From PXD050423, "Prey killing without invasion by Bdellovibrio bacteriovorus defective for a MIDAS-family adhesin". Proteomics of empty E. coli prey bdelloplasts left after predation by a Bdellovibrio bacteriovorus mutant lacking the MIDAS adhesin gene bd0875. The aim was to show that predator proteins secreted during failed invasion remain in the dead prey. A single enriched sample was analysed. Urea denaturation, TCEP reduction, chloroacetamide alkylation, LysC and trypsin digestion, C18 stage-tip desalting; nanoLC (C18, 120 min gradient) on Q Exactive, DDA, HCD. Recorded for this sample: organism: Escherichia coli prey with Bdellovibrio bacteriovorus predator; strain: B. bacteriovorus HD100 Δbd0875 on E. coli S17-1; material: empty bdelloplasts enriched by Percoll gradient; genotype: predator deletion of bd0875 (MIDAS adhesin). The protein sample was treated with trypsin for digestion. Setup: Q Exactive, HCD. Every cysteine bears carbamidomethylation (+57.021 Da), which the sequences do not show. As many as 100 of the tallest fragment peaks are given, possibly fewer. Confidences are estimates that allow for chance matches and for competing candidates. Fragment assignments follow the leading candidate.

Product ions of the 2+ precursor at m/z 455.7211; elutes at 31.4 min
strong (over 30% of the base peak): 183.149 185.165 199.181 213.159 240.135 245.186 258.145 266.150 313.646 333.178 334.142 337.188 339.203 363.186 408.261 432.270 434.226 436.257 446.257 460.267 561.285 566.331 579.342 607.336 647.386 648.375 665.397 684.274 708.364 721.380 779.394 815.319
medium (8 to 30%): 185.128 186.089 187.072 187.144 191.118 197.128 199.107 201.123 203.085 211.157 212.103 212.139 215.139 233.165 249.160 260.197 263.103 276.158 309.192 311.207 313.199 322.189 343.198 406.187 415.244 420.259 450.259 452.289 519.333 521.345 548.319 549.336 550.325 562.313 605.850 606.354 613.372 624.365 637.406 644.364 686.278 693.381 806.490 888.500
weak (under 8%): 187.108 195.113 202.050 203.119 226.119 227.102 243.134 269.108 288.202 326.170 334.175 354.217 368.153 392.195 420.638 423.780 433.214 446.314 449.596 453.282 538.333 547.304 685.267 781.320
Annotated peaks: {"276.158": "y2+", "333.178": "y3+", "446.257": "y4+", "561.285": "y5+", "708.364": "y6+", "779.394": "y7+", "203.085": "b2+", "258.145": "y2-H2O+"}
Sequence: MAFDLGEK (confidence 0.90)
Elemental formula: C40H63N9O13S
Calculated mass: 909.4266 Da
Precursor mass error: +1.1 ppm
Residues the ladder does not order: E7-K8